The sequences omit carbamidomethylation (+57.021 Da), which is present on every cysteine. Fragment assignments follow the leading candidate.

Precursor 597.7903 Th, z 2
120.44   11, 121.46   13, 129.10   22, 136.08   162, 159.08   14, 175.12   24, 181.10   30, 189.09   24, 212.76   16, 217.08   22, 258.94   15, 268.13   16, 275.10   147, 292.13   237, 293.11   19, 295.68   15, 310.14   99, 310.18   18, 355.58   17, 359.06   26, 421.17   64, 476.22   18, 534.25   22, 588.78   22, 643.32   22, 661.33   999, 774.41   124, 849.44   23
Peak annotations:
175.12  y(1)
661.33  y(6)
774.41  y(7)
293.11  b(2)
421.17  b(3)
534.25  b(4)
643.32  y(6)-H2O
275.10  b(2)-H2O
292.13  internal-YQ
136.08  imm(Y)
Hits:
#1 [+42.0106]-SYQIPSSQSR 90%
PTMs: acetylation on the N-terminus; Chemical formula: C50H79N15O19; Intensity explained: 81%; Cleavages seen: 4 of 9; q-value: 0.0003; Observed mass: 1193.566 Da

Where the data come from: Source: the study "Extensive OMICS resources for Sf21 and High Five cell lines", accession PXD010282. Species in the dataset: Spodoptera frugiperda and Trichoplusia ni. The sample: strain: High Five; material: cells; extract: tryptic peptides, high pH reversed-phase prefractionated; method: MaxQuant Andromeda peak list, HCD FTMS. Proteins were proteolysed with trypsin. Note that fragments of known charge are reported as if singly charged.